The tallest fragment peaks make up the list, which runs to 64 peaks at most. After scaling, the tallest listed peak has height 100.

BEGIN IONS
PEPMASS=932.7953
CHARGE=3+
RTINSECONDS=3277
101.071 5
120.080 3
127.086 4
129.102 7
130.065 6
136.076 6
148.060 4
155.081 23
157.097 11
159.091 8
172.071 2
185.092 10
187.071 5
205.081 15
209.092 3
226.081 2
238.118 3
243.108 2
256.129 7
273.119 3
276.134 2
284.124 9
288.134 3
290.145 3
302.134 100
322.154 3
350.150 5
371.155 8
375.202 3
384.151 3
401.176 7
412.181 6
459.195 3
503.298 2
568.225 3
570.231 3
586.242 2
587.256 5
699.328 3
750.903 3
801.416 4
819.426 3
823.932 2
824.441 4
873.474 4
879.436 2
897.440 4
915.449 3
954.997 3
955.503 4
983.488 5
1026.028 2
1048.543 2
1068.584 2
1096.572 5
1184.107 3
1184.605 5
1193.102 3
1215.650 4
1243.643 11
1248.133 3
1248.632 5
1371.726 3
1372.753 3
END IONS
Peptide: SPADSQLQRLFKQFVYWTGNQPGE
ID confidence: 0.99
Mods: none
Monoisotopic mass: 2795.3667 Da
Explained intensity: 84%
Bonds covered: 16 of 23
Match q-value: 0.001
Measured neutral mass: 2795.364 Da
Order taken from the database: S1-P2, S5-Q6, Q8-R9, Q13-F14, W17-N20
Annotated peaks: 148.060 is y1, 205.081 is y2, 302.134 is y3, 185.092 is b2, 256.129 is b3, 371.155 is b4, 586.242 is b6, 699.328 is b7, 983.488 is b9, 1096.572 is b10, 1243.643 is b11, 1371.726 is b12, 823.932 is b14 2+, 873.474 is b15 2+, 954.997 is b16 2+, 1184.107 is b20 2+, 1248.133 is b21 2+, 187.071 is y2-H2O, 284.124 is y3-H2O, 412.181 is y4-H2O, 238.118 is b3-H2O, 157.097 is a2, 1068.584 is a10, 1215.650 is a11, 127.086 is internal-PG-CO, 155.081 is internal-PG, 172.071 is internal-GN, 243.108 is internal-NQ, 273.119 is internal-TGN, 276.134 is internal-QF, 288.134 is internal-WT, 322.154 is internal-YW-CO, 350.150 is internal-YW, 375.202 is internal-QFV, 401.176 is internal-TGNQ, 459.195 is internal-WTGN, 503.298 is internal-KQFV, 101.071 is imm(Q), 120.080 is imm(F), 136.076 is imm(Y), 159.091 is imm(W), 824.441 is b14 2+ iso1, 955.503 is b16 2+ iso1, 1184.605 is b20 2+ iso1, 1248.632 is b21 2+ iso1

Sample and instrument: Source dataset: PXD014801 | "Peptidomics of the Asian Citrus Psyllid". Biological source: Diaphorina citri. Digestion enzyme: none used. Mass spectrometer: Orbitrap Fusion Lumos.